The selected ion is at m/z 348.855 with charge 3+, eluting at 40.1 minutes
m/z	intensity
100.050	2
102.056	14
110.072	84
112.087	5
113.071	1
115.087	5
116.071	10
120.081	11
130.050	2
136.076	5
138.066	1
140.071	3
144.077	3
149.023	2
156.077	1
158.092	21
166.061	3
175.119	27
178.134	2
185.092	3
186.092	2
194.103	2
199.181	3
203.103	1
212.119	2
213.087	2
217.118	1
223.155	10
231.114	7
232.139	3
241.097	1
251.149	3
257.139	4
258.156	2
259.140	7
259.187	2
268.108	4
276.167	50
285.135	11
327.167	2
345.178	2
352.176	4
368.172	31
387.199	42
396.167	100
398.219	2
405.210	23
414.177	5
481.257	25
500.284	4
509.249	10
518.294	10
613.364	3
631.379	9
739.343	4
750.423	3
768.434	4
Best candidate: EFHILETR [secure, 99%]
Chemical formula: C47H73N13O14
Intensity explained: 77%
Backbone bonds with an ion: 6 of 7
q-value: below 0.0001
Observed mass: 1043.543 Da
Order taken from the database: E1-F2
Peaks accounted for: b3-18 at 396.17, Imm-H at 110.07, y2 at 276.17, y3-18 at 387.20, y1 at 175.12, y3 at 405.21, y1-17 at 158.09, a1 at 102.06, int. FH at 285.14, Imm-F at 120.08, y4 at 518.29, b4-18 at 509.25, int. HI-28 at 223.16, y5 at 631.38, y2-17 at 259.14, b3 at 414.18, Imm-R-17 at 112.09, y4-18 at 500.28, y6 at 768.43, int. FH-28 at 257.14, int. HI at 251.15, y5-18 at 613.36, y6-18 at 750.42, int. FHI at 398.22, y3-18^2+ at 194.10, y2-18 at 258.16

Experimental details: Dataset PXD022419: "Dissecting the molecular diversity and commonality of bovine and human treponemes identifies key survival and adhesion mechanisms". Recorded for this sample: material: cell pellet. The digesting enzyme was trypsin. Note that the instrument was Q Exactive.